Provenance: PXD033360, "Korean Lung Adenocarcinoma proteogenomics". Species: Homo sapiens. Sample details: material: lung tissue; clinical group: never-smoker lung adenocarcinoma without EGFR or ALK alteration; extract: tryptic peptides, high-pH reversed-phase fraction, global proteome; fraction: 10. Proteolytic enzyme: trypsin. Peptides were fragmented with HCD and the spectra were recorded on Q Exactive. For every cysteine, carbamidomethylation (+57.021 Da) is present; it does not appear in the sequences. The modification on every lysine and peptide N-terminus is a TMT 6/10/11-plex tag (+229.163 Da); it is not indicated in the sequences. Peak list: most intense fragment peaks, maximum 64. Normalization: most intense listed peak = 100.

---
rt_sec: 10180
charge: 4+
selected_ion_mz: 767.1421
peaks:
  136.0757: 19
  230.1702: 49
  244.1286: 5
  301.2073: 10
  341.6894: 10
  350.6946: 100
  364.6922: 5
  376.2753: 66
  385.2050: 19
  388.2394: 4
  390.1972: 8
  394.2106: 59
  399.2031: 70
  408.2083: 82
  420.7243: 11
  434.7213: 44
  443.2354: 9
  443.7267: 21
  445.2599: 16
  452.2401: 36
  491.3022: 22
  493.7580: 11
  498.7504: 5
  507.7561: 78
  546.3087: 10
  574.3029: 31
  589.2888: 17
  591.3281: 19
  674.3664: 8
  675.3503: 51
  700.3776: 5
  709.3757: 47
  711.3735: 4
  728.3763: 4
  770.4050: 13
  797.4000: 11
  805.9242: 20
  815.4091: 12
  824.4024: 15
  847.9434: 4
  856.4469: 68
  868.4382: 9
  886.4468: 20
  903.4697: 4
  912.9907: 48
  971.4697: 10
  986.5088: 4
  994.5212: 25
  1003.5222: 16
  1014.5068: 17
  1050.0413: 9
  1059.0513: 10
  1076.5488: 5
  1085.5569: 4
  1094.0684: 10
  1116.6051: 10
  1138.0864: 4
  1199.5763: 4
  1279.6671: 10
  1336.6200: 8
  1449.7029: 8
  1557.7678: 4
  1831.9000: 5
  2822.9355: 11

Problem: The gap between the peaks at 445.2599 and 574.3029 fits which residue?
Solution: The gap is 129.0430, which matches glutamate (E), residue mass 129.0426.

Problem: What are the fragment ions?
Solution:
mz,ion
376.2753,y1 +K
491.3022,y2 +D
709.3757,y4 +SM
824.4024,y5 +D
971.4697,y6 +F
1199.5763,y8 +DL
770.4050,y11++ +ALR
805.9242,y12++ +A
856.4469,y13++ +T
912.9907,y14++ +I
994.5212,y15++ +Y
1094.0684,y17++ +AQ
301.2073,b1 +A
388.2394,b2 +S
445.2599,b3 +G
574.3029,b4 +E
1050.0413,y16-NH3++
1085.5569,y17-NH3++
728.3763,b6-CH4SO
815.4091,b7-CH4SO
886.4468,b8-CH4SO
1014.5068,b9-CH4SO
546.3087,a4
244.1286,internal TAA
136.0757,imm(Y)
230.1702,intact tag

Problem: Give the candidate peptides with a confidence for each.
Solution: ASGEM(ox)ASAQYITAALRDLFDSMDK 0.99

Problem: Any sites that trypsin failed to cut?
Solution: The missed-cleavage count is 1, with no cut after R16.

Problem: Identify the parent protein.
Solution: Ubiquitin carboxyl-terminal hydrolase 14 (USP14, P54578), residues 142 to 165.